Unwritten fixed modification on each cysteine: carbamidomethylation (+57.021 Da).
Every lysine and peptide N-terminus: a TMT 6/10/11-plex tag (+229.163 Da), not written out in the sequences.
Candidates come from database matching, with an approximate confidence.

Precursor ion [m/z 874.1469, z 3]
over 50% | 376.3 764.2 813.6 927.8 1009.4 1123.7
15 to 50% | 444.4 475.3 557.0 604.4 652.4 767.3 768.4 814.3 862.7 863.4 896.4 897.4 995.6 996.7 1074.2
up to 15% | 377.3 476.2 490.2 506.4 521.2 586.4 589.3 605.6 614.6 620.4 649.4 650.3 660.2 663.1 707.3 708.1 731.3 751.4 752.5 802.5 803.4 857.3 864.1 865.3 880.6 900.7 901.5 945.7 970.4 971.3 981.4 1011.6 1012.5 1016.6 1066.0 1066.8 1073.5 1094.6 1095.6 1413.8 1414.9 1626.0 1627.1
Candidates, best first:
#1 ITPPIEMTDADLVVQ[Deamidated]YEVK | 98%
Modifications: deamidation on Q15
Monoisotopic mass: 2619.4123 Da
Mass error: +2.5 ppm
Backbone bonds with an ion: 15 of 18
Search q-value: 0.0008
From protein: Calnexin (PAPYR_413, A0ABQ8UVM9)
Position in protein: 524-542
Taxon: Paratrimastix pyriformis
Observed mass: 2619.419 Da
Order taken from the database: I1-T2, P3-I5
Peak assignments: {"y1": 376.3, "y1 13C": 377.3, "b2": 444.4, "y2": 475.3, "y2 13C": 476.2, "b7++": 506.4, "b8++": 557.0, "y3-H2O": 586.4, "y3": 604.4, "b9++": 614.6, "b4-H2O": 620.4, "b10++": 650.3, "b11++": 707.3, "b5": 751.4, "b12++": 764.2, "y4": 767.3, "y4 13C": 768.4, "b13++": 813.6, "b14++": 863.4, "b6": 880.6, "y5": 896.4, "b15++": 927.8, "y6": 995.6, "y6 13C": 996.7, "b16++": 1009.4, "b7": 1011.6, "b7 13C": 1012.5, "b17++": 1073.5, "y7": 1094.6, "y7 13C": 1095.6, "b11": 1413.8, "b13": 1626.0, "b13 13C": 1627.1}

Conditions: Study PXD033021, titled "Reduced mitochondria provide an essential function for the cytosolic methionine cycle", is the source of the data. This sample is of Paratrimastix pyriformis origin. Conditions of this sample: material: cells; tmt channels: differential centrifugation subcellular fractions (LOPIT). Digestion enzyme: trypsin. The spectra come from Orbitrap Fusion, and fragmentation was by CID. Fragments were measured at unit resolution, so match them within 0.5 m/z.